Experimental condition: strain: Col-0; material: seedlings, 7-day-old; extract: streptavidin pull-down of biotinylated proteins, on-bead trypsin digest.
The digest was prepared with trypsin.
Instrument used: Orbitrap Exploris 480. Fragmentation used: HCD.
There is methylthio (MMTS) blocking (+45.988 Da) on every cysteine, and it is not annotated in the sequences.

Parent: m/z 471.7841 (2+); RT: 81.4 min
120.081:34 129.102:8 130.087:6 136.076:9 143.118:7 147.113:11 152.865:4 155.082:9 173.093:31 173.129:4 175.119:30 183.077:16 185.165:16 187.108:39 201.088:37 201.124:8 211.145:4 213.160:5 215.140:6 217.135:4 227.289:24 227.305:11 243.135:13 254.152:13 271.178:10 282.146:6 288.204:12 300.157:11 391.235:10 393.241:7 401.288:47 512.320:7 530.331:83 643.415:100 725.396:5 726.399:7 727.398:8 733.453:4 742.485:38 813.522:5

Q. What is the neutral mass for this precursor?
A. Mass (neutral) 941.554 Da, computed as (m/z − 1.00728) × 2.

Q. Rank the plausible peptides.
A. EAVLELLR
Chance of being right: 0.99

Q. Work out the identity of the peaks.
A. 173.093: a2 | 175.119: y1 | 183.077: b2-H2O | 185.165: internal VL-CO | 201.088: b2 | 213.160: internal VL | 215.140: internal LE-CO | 243.135: internal LE | 271.178: y2-NH3 | 282.146: b3-H2O | 288.204: y2 | 300.157: b3 | 401.288: y3 | 512.320: y4-H2O | 530.331: y4 | 643.415: y5 | 742.485: y6 | 813.522: y7

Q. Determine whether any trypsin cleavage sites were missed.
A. Zero.

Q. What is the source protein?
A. Pentatricopeptide repeat-containing protein At1g02150 (At1g02150, Q8LPS6), residues 474 to 481 (other genes whose proteins hold it: 2).